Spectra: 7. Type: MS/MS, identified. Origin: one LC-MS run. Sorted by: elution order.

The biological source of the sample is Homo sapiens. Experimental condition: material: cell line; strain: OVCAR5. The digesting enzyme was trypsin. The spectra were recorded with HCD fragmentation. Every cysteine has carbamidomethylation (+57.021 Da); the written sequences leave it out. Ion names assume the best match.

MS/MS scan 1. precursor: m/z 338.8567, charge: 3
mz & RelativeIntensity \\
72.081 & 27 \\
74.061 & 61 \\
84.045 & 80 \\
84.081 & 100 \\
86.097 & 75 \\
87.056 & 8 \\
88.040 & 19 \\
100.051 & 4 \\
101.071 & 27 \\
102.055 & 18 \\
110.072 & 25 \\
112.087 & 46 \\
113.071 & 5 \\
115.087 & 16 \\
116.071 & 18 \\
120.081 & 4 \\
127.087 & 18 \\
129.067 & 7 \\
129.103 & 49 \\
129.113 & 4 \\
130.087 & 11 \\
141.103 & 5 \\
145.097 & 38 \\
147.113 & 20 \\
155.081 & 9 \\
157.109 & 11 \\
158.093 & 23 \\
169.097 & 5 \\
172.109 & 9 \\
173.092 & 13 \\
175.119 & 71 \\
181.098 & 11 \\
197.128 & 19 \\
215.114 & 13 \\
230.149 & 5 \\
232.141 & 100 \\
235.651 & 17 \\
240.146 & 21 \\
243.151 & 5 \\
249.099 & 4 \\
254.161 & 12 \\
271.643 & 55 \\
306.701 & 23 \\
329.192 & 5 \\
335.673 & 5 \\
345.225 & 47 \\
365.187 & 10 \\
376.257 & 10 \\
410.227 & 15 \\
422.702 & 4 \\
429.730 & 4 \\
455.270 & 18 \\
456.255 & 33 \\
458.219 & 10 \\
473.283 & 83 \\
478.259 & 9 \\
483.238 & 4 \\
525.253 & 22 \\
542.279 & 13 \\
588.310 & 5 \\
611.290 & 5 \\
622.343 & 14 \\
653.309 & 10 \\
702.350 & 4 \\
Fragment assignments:
* 175.119 = y1 +R
* 232.141 = y2 +G
* 345.225 = y3 +I
* 473.283 = y4 +Q
* 588.310 = y5 +D
* 702.350 = y6 +N
* 429.730 = y7^2 +R
* 157.109 = b2^2 +RR
* 542.279 = b4 +ND
* 271.643 = b4^2
* 335.673 = b5^2 +Q
* 158.093 = y1-17
* 215.114 = y2-17
* 455.270 = y4-18
* 456.255 = y4-17
* 410.227 = b3-17
* 525.253 = b4-17
* 653.309 = b5-17
* 129.113 = a1
* 84.045 = immonium Q-17
* 86.097 = immonium L/I
* 87.056 = immonium N
* 88.040 = immonium D
* 101.071 = immonium Q
* 112.087 = immonium R-17
Potential peptides:
1. RRNDQIGR [secure]
PTMs: none; Molecular formula: C39H71N19O13; Backbone bonds with an ion: 7 of 7

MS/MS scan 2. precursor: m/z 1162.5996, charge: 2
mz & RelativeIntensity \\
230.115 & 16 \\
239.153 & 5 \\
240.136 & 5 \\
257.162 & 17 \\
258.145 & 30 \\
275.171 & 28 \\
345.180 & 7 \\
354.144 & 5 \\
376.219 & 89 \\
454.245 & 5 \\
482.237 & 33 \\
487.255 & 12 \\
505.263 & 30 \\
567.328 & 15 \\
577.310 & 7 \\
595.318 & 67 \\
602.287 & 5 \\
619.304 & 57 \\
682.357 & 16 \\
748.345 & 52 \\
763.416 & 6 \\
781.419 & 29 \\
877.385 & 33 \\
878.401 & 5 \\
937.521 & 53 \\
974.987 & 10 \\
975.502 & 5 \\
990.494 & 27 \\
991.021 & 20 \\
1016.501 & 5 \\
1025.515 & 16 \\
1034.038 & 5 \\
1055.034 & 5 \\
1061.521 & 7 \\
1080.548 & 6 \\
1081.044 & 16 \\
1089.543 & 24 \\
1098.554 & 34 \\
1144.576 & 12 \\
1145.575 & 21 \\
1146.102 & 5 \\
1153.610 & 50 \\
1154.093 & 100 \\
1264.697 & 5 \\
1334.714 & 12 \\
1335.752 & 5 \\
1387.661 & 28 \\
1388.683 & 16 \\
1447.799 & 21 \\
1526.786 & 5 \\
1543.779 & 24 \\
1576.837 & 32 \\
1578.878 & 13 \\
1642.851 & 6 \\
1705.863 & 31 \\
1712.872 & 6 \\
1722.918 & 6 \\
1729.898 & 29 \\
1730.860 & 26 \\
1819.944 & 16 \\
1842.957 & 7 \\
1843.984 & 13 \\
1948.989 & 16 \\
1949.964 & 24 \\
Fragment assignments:
* 275.171 = y2 +QK
* 376.219 = y3 +T
* 505.263 = y4 +E
* 619.304 = y5 +N
* 748.345 = y6 +E
* 877.385 = y7 +E
* 1061.521 = y9 +AL
* 1387.661 = y12 +PQT
* 1543.779 = y13 +R
* 1642.851 = y14 +V
* 1729.898 = y15 +S
* 1842.957 = y16 +L
* 990.494 = y17^2 +H
* 1055.034 = y18^2 +E
* 1098.554 = y19^2 +S
* 345.180 = b3 +KSE
* 482.237 = b4 +H
* 595.318 = b5 +L
* 682.357 = b6 +S
* 781.419 = b7 +V
* 937.521 = b8 +R
* 1334.714 = b12
* 1447.799 = b13 +L
* 1576.837 = b14 +E
* 1705.863 = b15 +E
* 1819.944 = b16 +N
* 1948.989 = b17 +E
* 974.987 = b17^2
* 1025.515 = b18^2 +T
* 1089.543 = b19^2 +Q
* 257.162 = y2-18
* 258.145 = y2-17
* 487.255 = y4-18
* 602.287 = y5-17
* 1712.872 = y15-17
* 577.310 = b5-18
* 763.416 = b7-18
* 1016.501 = b18-18^2
* 1080.548 = b19-18^2
* 1081.044 = b19-17^2
* 454.245 = a4
* 567.328 = a5
* 1153.610 = prec-18^2
* 1154.093 = prec-17^2
* 230.115 = internal-QT
* 354.144 = internal-SEH
Potential peptides:
1. KSEHLSVRPQTALEENETQK [secure]
PTMs: none; Molecular formula: C97H162N30O36; Backbone bonds with an ion: 17 of 19

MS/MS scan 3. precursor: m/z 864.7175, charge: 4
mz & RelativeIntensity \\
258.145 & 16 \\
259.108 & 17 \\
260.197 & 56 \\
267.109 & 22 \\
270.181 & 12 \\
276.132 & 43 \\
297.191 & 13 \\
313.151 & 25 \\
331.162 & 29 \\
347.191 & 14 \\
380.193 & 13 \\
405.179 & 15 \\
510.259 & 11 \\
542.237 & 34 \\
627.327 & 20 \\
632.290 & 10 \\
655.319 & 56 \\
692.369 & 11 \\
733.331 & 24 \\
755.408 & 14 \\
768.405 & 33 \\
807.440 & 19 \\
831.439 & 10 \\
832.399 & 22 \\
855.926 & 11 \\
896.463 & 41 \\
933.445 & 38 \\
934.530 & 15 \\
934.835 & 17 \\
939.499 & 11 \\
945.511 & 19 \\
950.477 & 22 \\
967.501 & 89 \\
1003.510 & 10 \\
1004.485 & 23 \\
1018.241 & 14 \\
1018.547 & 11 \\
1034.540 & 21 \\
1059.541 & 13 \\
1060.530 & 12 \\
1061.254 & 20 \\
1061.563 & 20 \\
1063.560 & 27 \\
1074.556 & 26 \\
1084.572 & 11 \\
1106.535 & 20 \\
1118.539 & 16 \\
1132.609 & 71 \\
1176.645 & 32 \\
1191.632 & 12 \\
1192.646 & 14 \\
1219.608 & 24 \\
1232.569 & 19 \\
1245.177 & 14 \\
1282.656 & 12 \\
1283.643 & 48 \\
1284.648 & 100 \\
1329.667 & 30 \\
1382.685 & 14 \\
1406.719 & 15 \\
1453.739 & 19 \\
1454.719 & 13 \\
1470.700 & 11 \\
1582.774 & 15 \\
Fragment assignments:
* 260.197 = y2 +LK
* 945.511 = y8
* 1074.556 = y9 +E
* 1470.700 = y13
* 1034.540 = y18^2
* 1132.609 = y20^2 +PV
* 755.408 = y20^3
* 1245.177 = y22^2 +PK
* 934.530 = y25^3 +IQA
* 276.132 = b2 +FQ
* 405.179 = b3 +E
* 542.237 = b4 +H
* 655.319 = b5 +I
* 768.405 = b6 +I
* 896.463 = b7 +Q
* 967.501 = b8 +A
* 1192.646 = b10 +PK
* 1191.632 = b21^2
* 831.439 = y7-17
* 259.108 = b2-17
* 950.477 = b8-17
* 627.327 = a5
* 267.109 = internal-EH
* 297.191 = internal-APK
* 380.193 = internal-EHI
Potential peptides:
1. FQEHIIQAPKPVEAIKRPSPDEPMTNLELK [probable]
PTMs: none; Molecular formula: C155H251N41O46S; Backbone bonds with an ion: 13 of 29

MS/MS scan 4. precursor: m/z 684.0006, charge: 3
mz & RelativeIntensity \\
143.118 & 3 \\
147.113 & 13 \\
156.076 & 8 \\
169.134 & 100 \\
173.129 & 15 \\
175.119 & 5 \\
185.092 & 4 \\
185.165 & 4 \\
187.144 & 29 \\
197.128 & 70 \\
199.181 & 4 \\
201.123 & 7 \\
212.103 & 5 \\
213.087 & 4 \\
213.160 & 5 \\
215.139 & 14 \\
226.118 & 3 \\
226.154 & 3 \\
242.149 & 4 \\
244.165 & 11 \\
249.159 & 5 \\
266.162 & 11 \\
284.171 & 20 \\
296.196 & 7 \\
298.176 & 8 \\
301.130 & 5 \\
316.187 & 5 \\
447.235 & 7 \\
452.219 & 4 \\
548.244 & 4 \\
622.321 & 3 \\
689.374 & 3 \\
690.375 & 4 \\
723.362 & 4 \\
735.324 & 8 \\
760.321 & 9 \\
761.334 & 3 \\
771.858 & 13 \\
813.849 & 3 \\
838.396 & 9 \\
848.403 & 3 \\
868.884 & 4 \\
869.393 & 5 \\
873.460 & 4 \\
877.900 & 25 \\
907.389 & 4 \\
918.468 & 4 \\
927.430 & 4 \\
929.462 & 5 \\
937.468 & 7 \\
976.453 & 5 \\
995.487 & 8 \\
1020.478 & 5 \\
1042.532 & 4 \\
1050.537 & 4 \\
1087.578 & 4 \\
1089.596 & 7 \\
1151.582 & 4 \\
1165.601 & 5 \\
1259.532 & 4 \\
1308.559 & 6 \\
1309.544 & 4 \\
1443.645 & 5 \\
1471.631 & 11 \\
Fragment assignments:
* 147.113 = y1 +K
* 284.171 = y2 +H
* 447.235 = y3 +Y
* 735.324 = y5 +CQ
* 848.403 = y6 +L
* 771.858 = y11^2
* 877.900 = y13^2 +PD
* 927.430 = y14^2 +V
* 197.128 = b2 +VP
* 296.196 = b3 +V
* 266.162 = y2-18
* 869.393 = y13-17^2
* 169.134 = a2
* 185.092 = internal-PD-28
* 213.087 = internal-PD
* 301.130 = internal-YH
* 548.244 = internal-DERF
* 760.321 = internal-PDERFD
Potential peptides:
1. VPVPDERFDFLCQYHK [secure]
PTMs: only the fixed ones; Molecular formula: C94H136N24O26S; Backbone bonds with an ion: 8 of 15

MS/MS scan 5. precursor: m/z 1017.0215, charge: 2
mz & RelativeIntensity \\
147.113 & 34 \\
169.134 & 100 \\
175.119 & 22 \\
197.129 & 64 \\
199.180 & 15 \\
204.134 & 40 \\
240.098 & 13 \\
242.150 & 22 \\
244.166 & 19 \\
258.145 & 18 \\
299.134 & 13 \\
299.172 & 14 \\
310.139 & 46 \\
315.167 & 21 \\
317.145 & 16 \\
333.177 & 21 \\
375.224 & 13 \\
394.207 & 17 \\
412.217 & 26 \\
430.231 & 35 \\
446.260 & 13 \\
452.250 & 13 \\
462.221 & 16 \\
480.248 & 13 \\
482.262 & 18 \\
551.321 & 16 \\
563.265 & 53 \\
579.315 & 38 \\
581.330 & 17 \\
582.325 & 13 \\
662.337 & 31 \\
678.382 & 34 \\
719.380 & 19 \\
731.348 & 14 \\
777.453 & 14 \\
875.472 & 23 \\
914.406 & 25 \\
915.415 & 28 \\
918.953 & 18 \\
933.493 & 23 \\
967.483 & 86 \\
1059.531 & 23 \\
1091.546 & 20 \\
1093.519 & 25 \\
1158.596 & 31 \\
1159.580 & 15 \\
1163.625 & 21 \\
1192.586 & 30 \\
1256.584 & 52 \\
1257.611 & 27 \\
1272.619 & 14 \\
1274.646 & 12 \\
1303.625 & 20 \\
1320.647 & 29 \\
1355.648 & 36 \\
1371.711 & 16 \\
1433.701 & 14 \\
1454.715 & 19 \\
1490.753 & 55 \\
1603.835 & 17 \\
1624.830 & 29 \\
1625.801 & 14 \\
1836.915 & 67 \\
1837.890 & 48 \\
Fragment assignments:
* 147.113 = y1 +K
* 204.134 = y2 +G
* 333.177 = y3 +E
* 462.221 = y4 +E
* 563.265 = y5 +T
* 662.337 = y6 +V
* 933.493 = y9 +GTI
* 1093.519 = y10 +C
* 1256.584 = y11 +Y
* 1355.648 = y12 +V
* 1454.715 = y13 +V
* 1624.830 = y15 +GL
* 1836.915 = y17 +PN[+0.9840]
* 918.953 = y17^2
* 967.483 = y18^2 +P
* 197.129 = b2 +VP
* 579.315 = b6
* 678.382 = b7 +V
* 777.453 = b8 +V
* 1371.711 = b13
* 315.167 = y3-18
* 169.134 = a2
* 551.321 = a6
* 310.139 = internal-PPN[+0.9840]
* 480.248 = internal-PPN[+0.9840]GL
* 482.262 = internal-PN[+0.9840]GLV
* 581.330 = internal-PN[+0.9840]GLVV
Potential peptides:
1. VPPN[+0.9840]GLVVYCGTIVTEEGK [secure]
PTMs: deamidation on N4; Molecular formula: C90H145N21O30S; Backbone bonds with an ion: 14 of 18
Probable co-eluting peptide: LGSTAIGIQTSEGVCLAVEK (2+), giving b3 258.145, y3 375.224, b5 430.231, y4 446.260, y6 719.380, y8 875.472, y10 1091.546, b12 1158.596, y11 1192.586, y12 1320.647, y14 1490.753, y15 1603.835

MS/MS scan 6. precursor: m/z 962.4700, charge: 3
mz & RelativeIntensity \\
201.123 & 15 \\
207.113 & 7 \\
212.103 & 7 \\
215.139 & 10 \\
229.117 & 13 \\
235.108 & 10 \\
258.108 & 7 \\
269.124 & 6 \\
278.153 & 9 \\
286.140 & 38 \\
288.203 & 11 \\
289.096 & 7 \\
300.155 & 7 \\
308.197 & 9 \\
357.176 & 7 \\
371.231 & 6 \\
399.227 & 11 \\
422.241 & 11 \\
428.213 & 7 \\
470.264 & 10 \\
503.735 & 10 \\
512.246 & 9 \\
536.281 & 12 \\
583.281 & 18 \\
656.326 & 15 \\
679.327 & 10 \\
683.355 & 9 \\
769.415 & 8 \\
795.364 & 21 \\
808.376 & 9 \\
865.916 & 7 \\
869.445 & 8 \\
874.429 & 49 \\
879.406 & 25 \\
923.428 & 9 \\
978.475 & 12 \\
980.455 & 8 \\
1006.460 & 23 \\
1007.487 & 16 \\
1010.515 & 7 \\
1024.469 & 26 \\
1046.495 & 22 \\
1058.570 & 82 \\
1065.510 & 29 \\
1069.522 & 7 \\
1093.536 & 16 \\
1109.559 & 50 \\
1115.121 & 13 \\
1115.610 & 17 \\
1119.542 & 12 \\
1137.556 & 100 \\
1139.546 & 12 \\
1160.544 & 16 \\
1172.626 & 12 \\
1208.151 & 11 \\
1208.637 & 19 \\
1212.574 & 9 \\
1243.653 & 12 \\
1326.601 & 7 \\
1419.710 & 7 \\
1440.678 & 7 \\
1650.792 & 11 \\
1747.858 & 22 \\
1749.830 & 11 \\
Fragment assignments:
* 278.153 = y2 +MK
* 679.327 = y5 +CQL
* 808.376 = y6 +E
* 879.406 = y7 +A
* 978.475 = y8 +V
* 1065.510 = y9 +S
* 1212.574 = y10 +F
* 1650.792 = y14
* 1747.858 = y15 +P
* 874.429 = y15^2
* 512.246 = b4
* 583.281 = b5 +A
* 795.364 = b7 +PD
* 923.428 = b8 +Q
* 1024.469 = b9 +T
* 1137.556 = b10 +L
* 865.916 = y15-17^2
* 269.124 = b2-17
* 1006.460 = b9-18
* 503.735 = b9-18^2
* 1119.542 = b10-18
* 1109.559 = a10
* 207.113 = internal-FS-28
* 215.139 = internal-TL
* 235.108 = internal-FS
* 289.096 = internal-CQ
* 300.155 = internal-VAE
* 308.197 = internal-LPP
* 422.241 = internal-PPLN
* 536.281 = internal-PPLNN
* 683.355 = internal-PPLNNF
Potential peptides:
1. ERPEAPDQTLPPLNNFSVAECQLMK at M+1 [probable]
PTMs: only the fixed ones; Molecular formula: C124H198N34O41S2; Backbone bonds with an ion: 14 of 24

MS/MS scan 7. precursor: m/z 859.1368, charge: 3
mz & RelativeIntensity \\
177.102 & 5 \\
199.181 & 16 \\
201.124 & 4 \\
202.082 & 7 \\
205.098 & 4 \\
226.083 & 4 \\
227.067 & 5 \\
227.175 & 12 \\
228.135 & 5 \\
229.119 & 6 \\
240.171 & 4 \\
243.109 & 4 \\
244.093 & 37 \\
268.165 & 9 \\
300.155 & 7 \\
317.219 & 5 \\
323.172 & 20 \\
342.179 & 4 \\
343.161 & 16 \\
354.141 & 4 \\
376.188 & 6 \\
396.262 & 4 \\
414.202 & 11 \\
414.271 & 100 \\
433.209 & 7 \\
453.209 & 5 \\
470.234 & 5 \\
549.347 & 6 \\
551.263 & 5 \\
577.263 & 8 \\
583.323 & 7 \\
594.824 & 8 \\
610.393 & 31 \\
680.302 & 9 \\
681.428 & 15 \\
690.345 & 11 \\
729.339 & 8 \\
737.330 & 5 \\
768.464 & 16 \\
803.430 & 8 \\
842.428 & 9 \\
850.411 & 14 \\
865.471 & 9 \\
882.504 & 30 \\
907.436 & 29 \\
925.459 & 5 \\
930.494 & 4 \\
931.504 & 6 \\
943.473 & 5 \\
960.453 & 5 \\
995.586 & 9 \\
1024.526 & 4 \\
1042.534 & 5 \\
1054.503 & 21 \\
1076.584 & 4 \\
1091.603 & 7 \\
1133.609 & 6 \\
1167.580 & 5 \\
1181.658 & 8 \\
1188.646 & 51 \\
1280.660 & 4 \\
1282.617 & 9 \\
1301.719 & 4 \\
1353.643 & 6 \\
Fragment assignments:
* 317.219 = y3 +GIK
* 414.271 = y4 +P
* 610.393 = y6 +PV
* 681.428 = y7 +A
* 768.464 = y8 +S
* 882.504 = y9 +N
* 995.586 = y10 +L
* 1181.658 = y12 +DA
* 227.175 = b2 +II
* 549.347 = b5 +PPQ
* 1076.584 = b10
* 1133.609 = b11 +G
* 1280.660 = b12 +F
* 396.262 = y4-18
* 865.471 = y9-17
* 199.181 = a2
* 228.135 = internal-GLG
* 268.165 = internal-APV
* 300.155 = internal-EGL
* 323.172 = internal-PPQ
* 376.188 = internal-FLD
* 414.202 = internal-DALN
* 433.209 = internal-GFLD
* 551.263 = internal-PPQPM
Potential peptides:
1. IIPPQPMEGLGFLDALNSAPVPGIK at M+1 [probable]
PTMs: none; Molecular formula: C119H192N28O33S; Backbone bonds with an ion: 13 of 24